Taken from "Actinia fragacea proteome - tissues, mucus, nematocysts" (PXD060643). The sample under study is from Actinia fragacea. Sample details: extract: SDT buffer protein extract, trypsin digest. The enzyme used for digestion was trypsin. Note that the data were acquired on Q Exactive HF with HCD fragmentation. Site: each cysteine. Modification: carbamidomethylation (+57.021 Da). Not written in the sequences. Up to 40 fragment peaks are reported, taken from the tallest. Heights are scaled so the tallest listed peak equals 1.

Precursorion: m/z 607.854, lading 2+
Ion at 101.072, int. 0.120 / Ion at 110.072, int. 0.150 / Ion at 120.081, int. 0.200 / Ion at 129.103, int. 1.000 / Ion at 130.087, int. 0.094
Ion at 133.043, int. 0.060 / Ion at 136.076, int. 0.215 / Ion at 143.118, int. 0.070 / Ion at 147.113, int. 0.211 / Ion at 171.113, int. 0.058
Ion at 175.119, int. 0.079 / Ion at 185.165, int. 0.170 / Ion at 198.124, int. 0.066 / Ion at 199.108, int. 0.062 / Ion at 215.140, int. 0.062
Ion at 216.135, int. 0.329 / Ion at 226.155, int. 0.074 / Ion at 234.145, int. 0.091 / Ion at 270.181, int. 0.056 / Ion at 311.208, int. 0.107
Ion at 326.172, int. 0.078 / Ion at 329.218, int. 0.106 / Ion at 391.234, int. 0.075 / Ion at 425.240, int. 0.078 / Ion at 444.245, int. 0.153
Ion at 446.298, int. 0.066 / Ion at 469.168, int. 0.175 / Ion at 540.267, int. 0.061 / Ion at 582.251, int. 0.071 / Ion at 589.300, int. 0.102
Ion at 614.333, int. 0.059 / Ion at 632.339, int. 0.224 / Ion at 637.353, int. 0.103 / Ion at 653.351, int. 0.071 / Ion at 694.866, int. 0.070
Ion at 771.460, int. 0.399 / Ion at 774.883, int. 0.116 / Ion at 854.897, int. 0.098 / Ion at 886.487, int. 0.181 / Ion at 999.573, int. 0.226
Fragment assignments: [(129.103, "y1-H2O"), (771.460, "y7"), (216.135, "b2"), (999.573, "y9"), (147.113, "y1"), (886.487, "y8"), (444.245, "b4"), (311.208, "b3-H2O"), (329.218, "b3"), (130.087, "y1-NH3"), (234.145, "y2"), (425.240, "int LDPV"), (326.172, "int LDP"), (446.298, "y4"), (198.124, "b2-H2O"), (199.108, "b2-NH3")]
Sequence: SKLDPVEVLSK
Conf.: confident, 99%
Modifications: none | Molecular formula: C54H95N13O18 | Monoisotopic mass: 1213.6918 Da | Explained intensity: 56% | Bond coverage: 6 of 10 | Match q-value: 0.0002 | Source protein: D-3-phosphoglycerate dehydrogenase (LOC116306782, A0A6P8IZV0) | Neutral mass: 1213.693 Da